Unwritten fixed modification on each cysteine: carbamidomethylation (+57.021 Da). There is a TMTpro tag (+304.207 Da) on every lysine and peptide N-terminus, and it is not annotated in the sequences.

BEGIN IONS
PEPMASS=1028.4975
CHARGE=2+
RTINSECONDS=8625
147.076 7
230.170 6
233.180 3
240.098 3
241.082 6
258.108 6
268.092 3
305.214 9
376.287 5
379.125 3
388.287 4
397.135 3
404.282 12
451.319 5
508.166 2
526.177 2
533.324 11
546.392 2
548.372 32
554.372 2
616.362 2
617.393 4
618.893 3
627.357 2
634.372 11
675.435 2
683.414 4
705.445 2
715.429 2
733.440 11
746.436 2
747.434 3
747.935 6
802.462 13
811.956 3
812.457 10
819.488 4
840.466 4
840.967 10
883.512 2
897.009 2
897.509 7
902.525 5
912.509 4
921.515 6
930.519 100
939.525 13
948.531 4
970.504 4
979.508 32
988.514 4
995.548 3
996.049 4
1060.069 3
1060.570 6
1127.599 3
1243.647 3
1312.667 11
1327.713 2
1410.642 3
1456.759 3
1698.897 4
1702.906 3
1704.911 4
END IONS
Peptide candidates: {"VETVSQPS(ph)ES(ph)PK": "strong, 90%", "VETVS(ph)QPSES(ph)PK": "very weak, 5%"}
Modifications: phosphorylation on S8 and phosphorylation on S10 | Explained intensity: 58% | Cleavages seen: 7 of 11 | Species: Homo sapiens | Measured neutral mass: 2054.980 Da | Order not shown by the fragments: S5-Q6, P7-S10
Assigned peaks (first sequence): 305.21 [tag ion], 376.29 [a1], 404.28 [b1], 451.32 [y1], 533.32 [b2], 548.37 [y2], 616.36 [b3-H2O], 617.39 [y3-H3PO4], 634.37 [b3], 705.45 [a4], 715.43 [b4-H2O], 733.44 [b4], 746.44 [y4-H3PO4], 802.46 [b5-H2O], 930.52 [b6-H2O], 948.53 [b6], 979.51 [precursor-H3PO4++], 1243.65 [b9-H3PO4], 1410.64 [b10-H3PO4]

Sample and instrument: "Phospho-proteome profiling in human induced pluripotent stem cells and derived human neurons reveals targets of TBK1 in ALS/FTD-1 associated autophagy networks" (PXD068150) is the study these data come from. Sample: Homo sapiens. Experimental condition: method: TMTpro 18-plex, Orbitrap HCD MS2. Protein digestion was performed with trypsin. Method used for fragmentation: HCD.